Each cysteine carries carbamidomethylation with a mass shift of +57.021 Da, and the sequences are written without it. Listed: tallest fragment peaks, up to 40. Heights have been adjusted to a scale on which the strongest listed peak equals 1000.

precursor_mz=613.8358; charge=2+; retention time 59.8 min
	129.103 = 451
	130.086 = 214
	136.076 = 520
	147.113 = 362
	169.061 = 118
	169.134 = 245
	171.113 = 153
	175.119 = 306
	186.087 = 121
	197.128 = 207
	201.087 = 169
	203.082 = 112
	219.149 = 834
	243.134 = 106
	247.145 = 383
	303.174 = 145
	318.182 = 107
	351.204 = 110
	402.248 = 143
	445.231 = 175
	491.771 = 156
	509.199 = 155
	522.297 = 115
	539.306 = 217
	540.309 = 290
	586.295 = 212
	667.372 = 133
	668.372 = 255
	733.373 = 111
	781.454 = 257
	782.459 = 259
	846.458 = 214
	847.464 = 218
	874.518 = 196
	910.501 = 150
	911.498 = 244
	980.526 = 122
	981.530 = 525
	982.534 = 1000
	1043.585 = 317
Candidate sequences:
1) FVAELQHVAGR | 99%
Chemical formula: C55H87N17O15
Share of listed intensity explained: 26%
Cleavages seen: 8 of 10
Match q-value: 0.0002
Peak identities: y1 175.119, a2 219.149, b2 247.145, y3 303.174, b3 318.182, y4 402.248, y5 539.306, y10++ 540.309, y6 667.372, y9 980.526

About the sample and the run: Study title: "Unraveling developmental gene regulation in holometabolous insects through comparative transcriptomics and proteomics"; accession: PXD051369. Source organism: Bombyx mori. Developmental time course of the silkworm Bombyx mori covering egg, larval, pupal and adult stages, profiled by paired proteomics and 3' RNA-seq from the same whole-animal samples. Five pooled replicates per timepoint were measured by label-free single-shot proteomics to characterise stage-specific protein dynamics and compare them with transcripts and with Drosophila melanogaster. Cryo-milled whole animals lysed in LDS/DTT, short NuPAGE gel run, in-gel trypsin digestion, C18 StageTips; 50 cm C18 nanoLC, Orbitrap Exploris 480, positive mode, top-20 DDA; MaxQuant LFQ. Conditions of this sample: material: whole animal; time: egg, freshly laid (white); stage: egg. Enzyme: trypsin. Measured on Orbitrap Exploris 480 (HCD).